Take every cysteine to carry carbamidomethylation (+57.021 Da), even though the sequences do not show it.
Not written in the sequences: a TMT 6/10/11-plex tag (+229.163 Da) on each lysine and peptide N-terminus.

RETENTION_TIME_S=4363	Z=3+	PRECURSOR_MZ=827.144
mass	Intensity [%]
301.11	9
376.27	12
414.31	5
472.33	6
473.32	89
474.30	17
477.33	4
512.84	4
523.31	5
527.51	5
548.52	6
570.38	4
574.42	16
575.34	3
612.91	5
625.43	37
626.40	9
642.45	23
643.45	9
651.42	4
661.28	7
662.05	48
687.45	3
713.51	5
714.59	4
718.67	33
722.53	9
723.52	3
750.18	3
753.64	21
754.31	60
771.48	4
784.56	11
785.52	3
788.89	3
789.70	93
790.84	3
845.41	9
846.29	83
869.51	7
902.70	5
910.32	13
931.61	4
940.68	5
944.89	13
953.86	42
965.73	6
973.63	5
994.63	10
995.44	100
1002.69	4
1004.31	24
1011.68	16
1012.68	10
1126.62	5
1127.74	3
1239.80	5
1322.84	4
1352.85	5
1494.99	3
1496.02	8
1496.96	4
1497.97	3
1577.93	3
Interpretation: APATPDLEAQVLAALQSTPK
P(correct): 99%
Elemental formula: C105[13C]8H189N25[15N]2O34; Monoisotopic mass: 2478.4099 Da; Matched intensity: 58%; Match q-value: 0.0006; Neutral mass: 2478.410 Da
Fragment matches:
b1+	301.11
y1+	376.27
y2+	473.32
y2+ 13C	474.30
b4+	570.38
y3+	574.42
y3+ 13C	575.34
y4+	661.28
b11++	662.05
b12++	718.67
b13++	754.31
y5-H2O+	771.48
b14++	789.70
b15++	846.29
y6+	902.70
b16++	910.32
b17++	953.86
y7+	973.63
b18++	1004.31
b11+	1322.84
b14+	1577.93

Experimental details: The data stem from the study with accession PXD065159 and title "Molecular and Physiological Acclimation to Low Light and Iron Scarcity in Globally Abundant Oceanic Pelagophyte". Taxon: Pelagomonas calceolata. Experimental condition: strain: CCMP1756; material: cells; medium: Aquil synthetic seawater; mixed conditions: iron replete, deplete and resupply at high and low light, day and night, plus pooled reference; fraction: 4. The protease here was trypsin. How were the spectra acquired? On LTQ Orbitrap Velos, using CID. Fragments were measured at unit resolution, so match them within 0.5 m/z.